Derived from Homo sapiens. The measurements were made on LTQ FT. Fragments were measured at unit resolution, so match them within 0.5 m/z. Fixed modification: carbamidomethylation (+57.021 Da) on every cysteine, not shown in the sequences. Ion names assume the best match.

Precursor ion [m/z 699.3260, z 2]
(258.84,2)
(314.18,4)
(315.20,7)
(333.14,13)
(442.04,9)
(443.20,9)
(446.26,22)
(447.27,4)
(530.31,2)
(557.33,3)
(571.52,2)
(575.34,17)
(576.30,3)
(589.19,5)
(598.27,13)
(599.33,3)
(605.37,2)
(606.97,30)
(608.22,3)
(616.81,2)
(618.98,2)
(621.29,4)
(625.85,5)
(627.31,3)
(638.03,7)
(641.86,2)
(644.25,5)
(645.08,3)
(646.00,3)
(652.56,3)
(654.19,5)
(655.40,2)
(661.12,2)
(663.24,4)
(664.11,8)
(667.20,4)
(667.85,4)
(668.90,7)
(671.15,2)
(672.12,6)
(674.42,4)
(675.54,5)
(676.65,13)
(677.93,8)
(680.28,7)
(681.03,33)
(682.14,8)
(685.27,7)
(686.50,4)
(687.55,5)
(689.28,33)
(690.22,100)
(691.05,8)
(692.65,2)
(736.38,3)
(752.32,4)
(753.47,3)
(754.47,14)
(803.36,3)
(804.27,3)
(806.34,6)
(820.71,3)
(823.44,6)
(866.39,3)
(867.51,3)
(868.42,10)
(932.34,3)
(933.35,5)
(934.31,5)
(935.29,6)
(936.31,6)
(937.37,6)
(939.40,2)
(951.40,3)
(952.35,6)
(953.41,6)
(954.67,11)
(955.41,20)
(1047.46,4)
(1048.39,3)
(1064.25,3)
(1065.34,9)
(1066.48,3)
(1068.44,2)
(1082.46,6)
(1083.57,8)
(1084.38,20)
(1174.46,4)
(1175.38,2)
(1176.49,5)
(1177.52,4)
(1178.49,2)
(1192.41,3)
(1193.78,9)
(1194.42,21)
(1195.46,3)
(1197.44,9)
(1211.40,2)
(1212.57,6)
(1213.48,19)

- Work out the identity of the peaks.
  754.47  y6
868.42  y7 +N
955.41  y8 +S
1084.38  y9 +E
1213.48  y10 +E
664.11  y11(2+) +L
314.18  b3 +ALE
443.20  b4 +E
530.31  b5 +S
644.25  b6 +N
936.31  b8 +YE
736.38  y6-18
598.27  y10-18(2+)
627.31  b6-17
690.22  p-18(2+)
645.08  b6 M+1

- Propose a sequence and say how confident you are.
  {"ALEESNYELEGK(ox)": "90%", "ALEESNYEELGK(ox)": "10%"}

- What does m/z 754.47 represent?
  That peak, m/z 754.47, is y6: the last 6 residues (YELEGK), charge 1+.

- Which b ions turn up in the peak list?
  b3, b4, b5, b6 and b8.

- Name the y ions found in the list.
  y6, y7, y8, y9, y10 and y11.